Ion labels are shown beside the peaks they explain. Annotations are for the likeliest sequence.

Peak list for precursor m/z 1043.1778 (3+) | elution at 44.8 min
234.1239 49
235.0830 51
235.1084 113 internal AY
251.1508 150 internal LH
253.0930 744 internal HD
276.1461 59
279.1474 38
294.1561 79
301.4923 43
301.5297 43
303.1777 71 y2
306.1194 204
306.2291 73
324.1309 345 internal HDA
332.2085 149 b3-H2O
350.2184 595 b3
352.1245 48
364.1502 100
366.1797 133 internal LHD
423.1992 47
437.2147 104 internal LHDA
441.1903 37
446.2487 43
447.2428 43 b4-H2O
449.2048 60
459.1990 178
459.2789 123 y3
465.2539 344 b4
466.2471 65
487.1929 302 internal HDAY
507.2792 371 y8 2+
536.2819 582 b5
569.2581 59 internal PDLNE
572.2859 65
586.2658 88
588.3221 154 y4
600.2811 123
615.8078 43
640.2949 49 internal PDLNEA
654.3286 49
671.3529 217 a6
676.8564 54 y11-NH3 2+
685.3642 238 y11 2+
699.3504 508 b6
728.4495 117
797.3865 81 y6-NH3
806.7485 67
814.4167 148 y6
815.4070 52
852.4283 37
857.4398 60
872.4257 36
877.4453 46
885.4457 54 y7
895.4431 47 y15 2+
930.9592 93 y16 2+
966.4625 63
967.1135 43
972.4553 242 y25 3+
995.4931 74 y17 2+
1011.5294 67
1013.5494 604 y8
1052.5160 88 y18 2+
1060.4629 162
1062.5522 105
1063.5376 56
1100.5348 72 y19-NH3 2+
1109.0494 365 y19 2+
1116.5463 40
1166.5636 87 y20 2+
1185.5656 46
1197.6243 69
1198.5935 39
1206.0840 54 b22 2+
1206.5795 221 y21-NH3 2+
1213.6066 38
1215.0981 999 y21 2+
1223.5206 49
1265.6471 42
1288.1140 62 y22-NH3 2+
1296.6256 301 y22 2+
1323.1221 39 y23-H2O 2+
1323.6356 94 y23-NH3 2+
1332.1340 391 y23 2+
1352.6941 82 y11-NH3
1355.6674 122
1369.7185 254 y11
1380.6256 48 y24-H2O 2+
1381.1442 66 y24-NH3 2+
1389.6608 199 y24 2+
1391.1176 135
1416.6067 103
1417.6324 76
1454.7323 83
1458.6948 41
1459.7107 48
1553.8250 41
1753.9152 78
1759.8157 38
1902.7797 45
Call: VLHDAYPDLNEASAFDQIDKAPEERQR, probability 0.99
Mods: none | Elemental formula: C135H207N39O47 | Theoretical neutral mass: 3126.5007 Da | Bond coverage: 19 of 26 | From protein: Elongation factor Tu (tuf, A0ABY6ICY7) | Position in protein: 35-61 | Protein's organism: Streptomyces peucetius | Precursor neutral mass: 3126.512 Da | Order not fixed by the main ion series: V1-L2, S13-D16, Q17-D19, Q26-R27

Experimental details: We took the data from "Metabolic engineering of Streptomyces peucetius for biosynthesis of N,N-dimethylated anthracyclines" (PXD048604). Sample source (organism): Streptomyces peucetius subsp. caesius. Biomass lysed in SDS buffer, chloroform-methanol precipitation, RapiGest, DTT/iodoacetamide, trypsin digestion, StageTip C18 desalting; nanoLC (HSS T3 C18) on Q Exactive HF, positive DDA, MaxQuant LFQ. The proteins were cleaved with trypsin. Recorded with HCD fragmentation (instrument: Q Exactive HF).